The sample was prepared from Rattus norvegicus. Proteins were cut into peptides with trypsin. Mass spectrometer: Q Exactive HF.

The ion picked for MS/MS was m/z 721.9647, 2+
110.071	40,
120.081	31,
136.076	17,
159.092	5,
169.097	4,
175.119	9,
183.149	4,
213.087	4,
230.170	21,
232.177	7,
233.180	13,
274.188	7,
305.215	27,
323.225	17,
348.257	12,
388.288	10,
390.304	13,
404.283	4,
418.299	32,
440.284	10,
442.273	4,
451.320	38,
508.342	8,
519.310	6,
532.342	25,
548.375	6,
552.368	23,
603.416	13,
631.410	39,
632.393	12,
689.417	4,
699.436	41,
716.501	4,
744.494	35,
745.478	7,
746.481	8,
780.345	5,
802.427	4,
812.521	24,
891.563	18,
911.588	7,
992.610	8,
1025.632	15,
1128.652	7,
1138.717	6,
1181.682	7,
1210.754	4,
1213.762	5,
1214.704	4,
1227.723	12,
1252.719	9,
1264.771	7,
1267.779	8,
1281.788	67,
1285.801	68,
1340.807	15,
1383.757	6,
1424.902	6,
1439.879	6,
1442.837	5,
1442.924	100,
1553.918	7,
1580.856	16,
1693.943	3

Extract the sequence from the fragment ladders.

Given a precursor m/z of 721.9647 and a charge of 2+, the neutral mass equals 1441.915 Da.

y series (read from the C-terminus; start 19.018, water plus a proton):
y1 451.320: +432.302 = K(+304.21)
y2 552.368: +101.048 = T
y3 699.436: +147.068 = F
y4 812.521: +113.085 = L/I
y5 911.588: +99.067 = V
y6 1025.632: +114.044 = N
Between the last y ion and the whole peptide (MH+): 417.29 = L/I with the terminal +304.21

The b-ion series, read from the N-terminus, with a start of 1.007 (one proton):
b1 418.299: +417.292 = L/I with the terminal +304.21
b2 532.342: +114.043 = N
b3 631.410: +99.068 = V
b4 744.494: +113.084 = L/I
b5 891.563: +147.069 = F
b6 992.610: +101.047 = T
Remainder from the last b ion to MH+ minus water: 432.30 = K(+304.21)

The peptide that matches is (tmtpro)-LNVIFTK(tmtpro), with a calculated mass of 1441.915 Da. The mass differences alone cannot distinguish L from I.

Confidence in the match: 99%
What each peak is:
- 1442.924: precursor
- 699.436: y3
- 631.410: b3
- 451.320: y1
- 744.494: b4
- 418.299: b1
- 120.081: imm(F)
- 305.215: cleaved tag
- 532.342: b2
- 812.521: y4
- 552.368: y2
- 891.563: b5
- 1025.632: y6
- 390.304: a1
- 603.416: a3
- 992.610: b6
- 911.588: y5
- 716.501: a4